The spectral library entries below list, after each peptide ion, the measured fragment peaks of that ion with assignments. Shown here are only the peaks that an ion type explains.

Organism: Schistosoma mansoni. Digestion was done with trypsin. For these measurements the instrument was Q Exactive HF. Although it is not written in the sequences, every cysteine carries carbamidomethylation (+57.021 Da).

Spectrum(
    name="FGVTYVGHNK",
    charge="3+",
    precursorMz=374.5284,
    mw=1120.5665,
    masses=np.array([84.081,110.071,120.081,129.102,130.086,136.075,147.112,157.097,173.128,177.102,195.087,201.123,205.096,258.144,261.155,398.214,455.235,554.304,717.366,818.413]),
    heights=np.array([0.24,0.07,1.00,0.46,0.09,0.24,0.15,0.10,0.09,0.05,0.07,0.06,0.11,0.05,0.11,0.05,0.26,0.29,0.17,0.19]),
    label=["imm. K-NH3","imm. H","imm. F","y1-H2O","y1-NH3","imm. Y","y1","internal-GV","internal-VT-CO","a2","internal-GH","internal-VT","b2","internal-GVT","y2","y3","y4","y5","y6","y7"]
)
Confidence: 99%

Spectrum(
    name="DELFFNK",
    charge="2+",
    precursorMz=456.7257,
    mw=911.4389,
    masses=np.array([120.081,130.086,147.112,217.081,245.076,261.157,408.225,555.291]),
    heights=np.array([1.00,0.19,0.11,0.38,0.45,0.39,0.12,0.27]),
    label=["imm. F","y1-NH3","y1","a2","b2","y2","y3","y4"]
)
Confidence: 98%

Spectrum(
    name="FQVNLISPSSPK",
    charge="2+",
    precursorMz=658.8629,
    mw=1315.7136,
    masses=np.array([120.081,130.086,147.113,276.134,515.282,602.315,715.397,942.528,969.504,1041.596]),
    heights=np.array([1.00,0.04,0.04,0.08,0.09,0.07,0.04,0.04,0.03,0.09]),
    label=["imm. F","y1-NH3","y1","b2","y5","y6","y7","y9","b9-NH3","y10"]
)
Confidence: 99%

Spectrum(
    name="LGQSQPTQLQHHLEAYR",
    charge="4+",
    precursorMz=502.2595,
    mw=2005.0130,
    masses=np.array([143.117,171.112,175.118,309.155,327.166,409.217,538.261,651.345,788.403,925.461,1053.521,1166.604]),
    heights=np.array([0.13,0.23,0.45,0.12,0.14,0.26,0.36,0.57,1.00,0.76,0.35,0.22]),
    label=["a2","b2","y1","y7 3+","internal-QPT","y3","y4","y5","y6","y7","y8","y9"]
)
Confidence: 99%